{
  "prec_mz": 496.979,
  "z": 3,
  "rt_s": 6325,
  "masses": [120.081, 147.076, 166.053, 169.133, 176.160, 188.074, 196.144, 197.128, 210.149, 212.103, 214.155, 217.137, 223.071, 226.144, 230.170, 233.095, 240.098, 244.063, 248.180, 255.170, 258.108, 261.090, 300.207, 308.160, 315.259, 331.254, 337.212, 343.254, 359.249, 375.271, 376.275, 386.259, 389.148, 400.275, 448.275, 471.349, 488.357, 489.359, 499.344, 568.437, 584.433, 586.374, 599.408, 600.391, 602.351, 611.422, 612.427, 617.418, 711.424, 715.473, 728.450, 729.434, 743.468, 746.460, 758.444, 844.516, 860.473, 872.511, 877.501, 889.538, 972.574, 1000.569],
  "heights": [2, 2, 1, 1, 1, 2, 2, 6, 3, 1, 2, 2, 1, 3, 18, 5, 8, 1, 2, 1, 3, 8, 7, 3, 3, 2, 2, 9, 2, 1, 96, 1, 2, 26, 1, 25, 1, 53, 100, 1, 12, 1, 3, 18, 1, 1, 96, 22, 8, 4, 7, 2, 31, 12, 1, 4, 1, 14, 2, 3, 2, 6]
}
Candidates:
#1 (tmt)-LGVIMEQIK(tmt) [99%]
Modifications: a TMT 6/10/11-plex tag on the N-terminus and a TMT 6/10/11-plex tag on K9 | Formula: C62[13C]8H123N13[15N]2O17S | Monoisotopic mass: 1487.9151 Da | Intensity explained: 90% | Bond coverage: 8 of 8 | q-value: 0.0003
Annotation: 230.170 = cleaved tag, 233.095 = ME-CO internal, 240.098 = EQ-H2O internal, 258.108 = EQ internal, 261.090 = ME internal, 315.259 = a1, 343.254 = b1, 359.249 = y1-NH3, 376.275 = y1, 389.148 = MEQ internal, 400.275 = b2, 471.349 = a3, 489.359 = y2, 499.344 = b3, 584.433 = a4, 599.408 = y3-H2O, 600.391 = y3-NH3, 612.427 = b4, 617.418 = y3, 715.473 = a5, 728.450 = y4-H2O, 729.434 = y4-NH3, 743.468 = b5, 746.460 = y4, 844.516 = a6, 860.473 = y5-NH3, 872.511 = b6, 877.501 = y5, 972.574 = y6-H2O, 1000.569 = b7

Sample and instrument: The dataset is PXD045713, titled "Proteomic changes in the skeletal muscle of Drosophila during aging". The sample was prepared from Drosophila melanogaster. Experimental condition: run type: fraction series; strain: w1118; material: thorax (skeletal muscle), male; mixed conditions: age 1 week and 8 weeks; fraction: 12. Protease: trypsin. Fragmentation by HCD; spectra measured on Orbitrap Fusion.